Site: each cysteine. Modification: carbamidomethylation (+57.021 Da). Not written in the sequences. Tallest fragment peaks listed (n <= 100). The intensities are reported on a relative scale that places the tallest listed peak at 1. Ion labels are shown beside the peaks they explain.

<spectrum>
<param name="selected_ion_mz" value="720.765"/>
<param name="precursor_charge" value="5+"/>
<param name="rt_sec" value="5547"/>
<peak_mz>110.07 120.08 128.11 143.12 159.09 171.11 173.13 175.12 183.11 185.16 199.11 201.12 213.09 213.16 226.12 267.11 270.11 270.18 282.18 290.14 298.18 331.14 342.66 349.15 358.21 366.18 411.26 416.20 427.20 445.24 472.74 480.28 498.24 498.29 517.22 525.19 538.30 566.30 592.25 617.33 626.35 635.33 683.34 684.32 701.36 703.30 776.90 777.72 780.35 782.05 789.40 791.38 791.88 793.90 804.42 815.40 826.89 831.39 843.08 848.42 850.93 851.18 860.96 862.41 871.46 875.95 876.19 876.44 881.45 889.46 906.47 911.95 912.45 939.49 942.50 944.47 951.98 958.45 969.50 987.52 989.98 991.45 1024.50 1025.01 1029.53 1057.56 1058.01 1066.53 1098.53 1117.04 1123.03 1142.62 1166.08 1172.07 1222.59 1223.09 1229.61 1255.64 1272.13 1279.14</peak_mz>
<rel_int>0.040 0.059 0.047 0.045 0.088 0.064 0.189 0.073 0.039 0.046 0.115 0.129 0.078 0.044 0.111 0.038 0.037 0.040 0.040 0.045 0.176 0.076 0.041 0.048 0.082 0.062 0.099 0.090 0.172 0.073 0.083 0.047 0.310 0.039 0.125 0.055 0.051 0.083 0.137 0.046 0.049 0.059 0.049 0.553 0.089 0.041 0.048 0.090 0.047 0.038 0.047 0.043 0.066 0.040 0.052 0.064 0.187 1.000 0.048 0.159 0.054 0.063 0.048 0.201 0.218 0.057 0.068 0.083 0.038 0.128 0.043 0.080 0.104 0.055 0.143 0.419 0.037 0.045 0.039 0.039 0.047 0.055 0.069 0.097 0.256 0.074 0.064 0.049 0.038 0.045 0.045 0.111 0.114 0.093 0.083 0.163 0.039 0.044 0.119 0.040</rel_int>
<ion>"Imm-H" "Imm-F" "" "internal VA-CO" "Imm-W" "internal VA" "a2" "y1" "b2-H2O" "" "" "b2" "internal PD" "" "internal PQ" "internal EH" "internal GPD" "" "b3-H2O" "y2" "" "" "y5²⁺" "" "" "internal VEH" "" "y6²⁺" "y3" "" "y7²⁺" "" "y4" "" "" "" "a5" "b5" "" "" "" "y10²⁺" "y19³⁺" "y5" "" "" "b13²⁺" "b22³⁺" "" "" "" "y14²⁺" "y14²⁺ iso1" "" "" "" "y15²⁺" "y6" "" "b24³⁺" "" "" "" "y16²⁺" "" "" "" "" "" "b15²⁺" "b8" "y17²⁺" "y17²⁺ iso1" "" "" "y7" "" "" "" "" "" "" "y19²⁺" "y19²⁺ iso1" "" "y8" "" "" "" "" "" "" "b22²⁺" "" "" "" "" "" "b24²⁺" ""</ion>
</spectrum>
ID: VTVEHPDKLEEKFPQVAATGD[Dehydrated]GPDIIFWAHDR (0.45); alternatively VTVEHPDKLEEKFPQVAAT[Dehydrated]GDGPDIIFWAHDR (0.35)
The fragments leave the site open.
From protein: Maltose/maltodextrin-binding periplasmic protein (malE, P0AEX9); Species: Escherichia coli; Measured neutral mass: 3598.789 Da

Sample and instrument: The biological material was derived from Homo sapiens. Recorded for this sample: material: recombinant DNMT3A1 (1-427) in complex with H3Kc36me2 nucleosomes; treatment: EDC/sulfo-NHS cross-linking; extract: gel bands above DNMT3A1 1-427, tryptic digest. Enzymatic digestion was performed using trypsin. Data acquired on Orbitrap Fusion Lumos.